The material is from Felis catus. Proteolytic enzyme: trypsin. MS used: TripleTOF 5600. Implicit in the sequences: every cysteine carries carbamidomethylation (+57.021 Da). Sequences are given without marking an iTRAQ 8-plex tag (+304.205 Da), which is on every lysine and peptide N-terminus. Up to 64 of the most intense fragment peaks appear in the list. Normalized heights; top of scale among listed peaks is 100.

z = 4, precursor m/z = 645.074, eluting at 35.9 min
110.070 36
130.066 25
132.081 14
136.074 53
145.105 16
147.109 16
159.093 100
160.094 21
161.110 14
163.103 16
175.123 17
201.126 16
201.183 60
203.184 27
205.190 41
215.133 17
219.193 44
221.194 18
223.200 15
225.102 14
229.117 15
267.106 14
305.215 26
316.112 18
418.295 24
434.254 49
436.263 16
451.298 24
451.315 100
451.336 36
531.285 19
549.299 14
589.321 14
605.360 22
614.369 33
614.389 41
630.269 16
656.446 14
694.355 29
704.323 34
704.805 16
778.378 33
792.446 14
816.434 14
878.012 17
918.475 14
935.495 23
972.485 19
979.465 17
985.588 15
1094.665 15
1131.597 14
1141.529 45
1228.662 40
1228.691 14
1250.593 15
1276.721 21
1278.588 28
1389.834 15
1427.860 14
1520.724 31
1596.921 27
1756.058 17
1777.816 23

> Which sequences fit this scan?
{"ENTEFTDHELQEWYK": 0.99}

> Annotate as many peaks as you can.
ion	m/z
immonium W	159.09
y1	451.32
immonium Y	136.07
b1	434.25
b7	1141.53
y2	614.39
immonium H	110.07
b9^2+	704.32
b4	778.38
b10	1520.72
b8	1278.59
b12	1777.82
immonium W M+1	160.09
a8	1250.59

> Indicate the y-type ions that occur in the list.
y1 and y2.